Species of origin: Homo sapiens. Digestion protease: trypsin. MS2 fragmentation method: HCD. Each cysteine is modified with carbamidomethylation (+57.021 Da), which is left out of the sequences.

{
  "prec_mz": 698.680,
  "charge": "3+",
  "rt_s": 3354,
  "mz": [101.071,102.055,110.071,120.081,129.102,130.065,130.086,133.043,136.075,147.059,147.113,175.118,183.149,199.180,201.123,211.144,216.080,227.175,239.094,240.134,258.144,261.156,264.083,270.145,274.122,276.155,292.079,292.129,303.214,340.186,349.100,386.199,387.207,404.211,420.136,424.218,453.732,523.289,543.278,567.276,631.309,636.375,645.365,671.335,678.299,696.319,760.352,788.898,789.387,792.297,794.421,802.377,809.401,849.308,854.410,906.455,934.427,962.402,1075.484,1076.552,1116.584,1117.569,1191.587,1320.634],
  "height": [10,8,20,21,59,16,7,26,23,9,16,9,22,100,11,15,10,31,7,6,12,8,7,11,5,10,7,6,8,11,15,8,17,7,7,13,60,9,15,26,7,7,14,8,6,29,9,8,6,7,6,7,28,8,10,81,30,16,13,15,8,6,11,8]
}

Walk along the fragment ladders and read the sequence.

The precursor ion at m/z 698.680 carries charge 3+, so its neutral mass is 2093.018 Da.

y series, C-terminal end first, starting from the mass of water plus a proton (19.018):
y1 147.113: +128.095 = K
y2 276.155: +129.042 = E
y3 404.211: +128.056 = Q
y4 567.276: +163.065 = Y
y5 696.319: +129.043 = E
y6 809.401: +113.082 = L/I
y7 906.455: +97.054 = P
y9 1076.552: +170.097 = a gap, perhaps A + V, or G + L/I
y10 1191.587: +115.035 = perhaps D
y11 1320.634: +129.047 = E
Gap between the last y ion and the whole peptide (MH+): 773.39 = an unassigned stretch

Reading the b ions from the N-terminus, with a proton (1.007) as the start:
b2 227.175: +226.168 = perhaps L/I + L/I
b3 387.207: +160.032 = C(+57.02)
b 1075.484: +688.277 = an unassigned stretch

b 387.207 plus y 1320.634 differs from the neutral mass plus two protons by 387.19 = an unassigned stretch
b 1075.484 plus y 1076.552 differs from the neutral mass plus two protons by 57.00 = G
b 1075.484 plus y 906.455 differs from the neutral mass plus two protons by 113.09 = L/I

Partial sequence: [226.168]C[387.19]E[115.035]GLPLEYQEK. L stands for leucine or isoleucine, which have the same mass.

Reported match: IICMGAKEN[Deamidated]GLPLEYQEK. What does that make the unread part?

226.168 = II (calculated 226.168)
387.19 = MGAK (calculated 387.194)
115.035 = N[Deamidated] (calculated 115.027)
Peptide mass: 2093.017 Da (calculated).

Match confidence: 0.99
Assignments: 101.071 = immonium Q | 102.055 = immonium E | 129.102 = y1-H2O | 130.086 = y1-NH3 | 133.043 = immonium C(cam) | 136.075 = immonium Y | 147.113 = y1 | 183.149 = internal-LP-CO | 199.180 = a2 | 211.144 = internal-LP | 227.175 = b2 | 258.144 = y2-H2O | 264.083 = internal-CM-CO | 274.122 = internal-IC | 276.155 = y2 | 292.079 = internal-CM | 292.129 = internal-YQ | 340.186 = internal-PLE | 349.100 = internal-CMG | 386.199 = y3-H2O | 387.207 = b3 | 404.211 = y3 | 420.136 = internal-CMGA | 453.732 = y7(2+) | 567.276 = y4 | 631.309 = internal-PLEYQ | 678.299 = y5-H2O | 696.319 = y5 | 760.352 = internal-PLEYQE | 788.898 = y14(2+) | 809.401 = y6 | 854.410 = y15(2+) | 906.455 = y7 | 934.427 = y16(2+) | 1075.484 = b10 | 1076.552 = y9 | 1191.587 = y10 | 1320.634 = y11